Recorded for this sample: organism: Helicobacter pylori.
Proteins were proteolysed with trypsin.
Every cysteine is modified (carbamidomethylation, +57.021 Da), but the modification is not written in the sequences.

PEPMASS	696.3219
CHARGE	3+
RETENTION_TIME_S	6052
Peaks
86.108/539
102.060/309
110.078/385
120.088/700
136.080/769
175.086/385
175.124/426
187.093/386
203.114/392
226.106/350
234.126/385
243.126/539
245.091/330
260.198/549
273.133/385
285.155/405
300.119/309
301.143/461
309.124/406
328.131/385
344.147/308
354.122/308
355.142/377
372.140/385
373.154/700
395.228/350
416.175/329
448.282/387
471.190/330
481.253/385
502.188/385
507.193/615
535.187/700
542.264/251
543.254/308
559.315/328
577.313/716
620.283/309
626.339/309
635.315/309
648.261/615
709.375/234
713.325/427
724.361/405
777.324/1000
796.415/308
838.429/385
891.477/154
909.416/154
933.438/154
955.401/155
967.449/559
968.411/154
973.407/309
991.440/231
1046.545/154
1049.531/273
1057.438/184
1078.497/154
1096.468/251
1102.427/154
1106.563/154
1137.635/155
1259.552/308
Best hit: M[Oxidation]SHYIELTEENFESTIK [0.99]
Chemical formula: C91H139N21O33S
Calculated mass: 2085.9565 Da
Explained intensity: 40%
Bonds covered: 11 of 16
Protein: Thioredoxin (trxA, P66928)
Taxon: Helicobacter pylori
Precursor neutral mass: 2085.944 Da
Order not fixed by the main ion series: M1-H3, L7-T8, S14-T15, I16-K17
Ions assigned: 777.324 is b6, 577.313 is y5, 535.187 is b4, 507.193 is a4, 648.261 is b5, 967.449 is y8, 260.198 is y2, 713.325 is b6-CH4SO, 724.361 is y6, 448.282 is y4, 372.140 is b3, 838.429 is y7, 471.190 is b4-CH4SO, 559.315 is y5-H2O, 620.283 is a5, 973.407 is b8-H2O, 344.147 is a3, 354.122 is b3-H2O, 543.254 is HYIE internal, 1096.468 is y9, 991.440 is b8, 1078.497 is y9-H2O